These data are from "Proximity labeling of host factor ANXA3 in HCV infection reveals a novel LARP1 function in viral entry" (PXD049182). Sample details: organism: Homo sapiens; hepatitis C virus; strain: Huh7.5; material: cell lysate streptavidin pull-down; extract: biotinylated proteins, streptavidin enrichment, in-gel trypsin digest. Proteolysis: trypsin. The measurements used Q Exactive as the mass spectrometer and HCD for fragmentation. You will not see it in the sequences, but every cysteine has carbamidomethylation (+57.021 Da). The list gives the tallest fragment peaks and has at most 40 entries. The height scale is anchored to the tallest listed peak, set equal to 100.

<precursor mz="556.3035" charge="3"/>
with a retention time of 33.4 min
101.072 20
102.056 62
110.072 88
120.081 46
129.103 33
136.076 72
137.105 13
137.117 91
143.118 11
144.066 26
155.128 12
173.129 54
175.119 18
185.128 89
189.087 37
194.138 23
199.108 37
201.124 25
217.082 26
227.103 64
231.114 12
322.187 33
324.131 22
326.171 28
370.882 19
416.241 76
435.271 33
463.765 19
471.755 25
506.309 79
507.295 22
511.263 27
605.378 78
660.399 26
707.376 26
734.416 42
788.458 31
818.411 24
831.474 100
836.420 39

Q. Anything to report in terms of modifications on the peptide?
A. Yes. On the peptide: a heavy SILAC label on K4 and a heavy SILAC label on R15.

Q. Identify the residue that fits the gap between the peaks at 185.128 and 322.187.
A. The spacing comes out at 137.059. That corresponds to histidine (H), residue mass 137.059.

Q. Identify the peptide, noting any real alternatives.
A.
#1 DTGK[Label:13C(6)15N(2)]TPVEPEVAIHR[Label:13C(6)15N(4)], very high, 99%

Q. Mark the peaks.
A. 185.128 (y1) | 322.187 (y2) | 435.271 (y3) | 506.309 (y4) | 605.378 (y5) | 734.416 (y6) | 831.474 (y7) | 416.241 (y7++) | 217.082 (b2) | 511.263 (b5) | 836.420 (b8) | 471.755 (y8-H2O++) | 818.411 (b8-H2O) | 189.087 (a2) | 194.138 (int(GK[Label:13C(6)15N(2)])) | 199.108 (int(TP)) | 227.103 (int(EP)) | 326.171 (int(PVE)) | 102.056 (Imm-E) | 110.072 (Imm-H)

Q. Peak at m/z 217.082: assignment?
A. Assignment for m/z 217.082: b2, i.e. the first 2 residues (DT), charge 1+.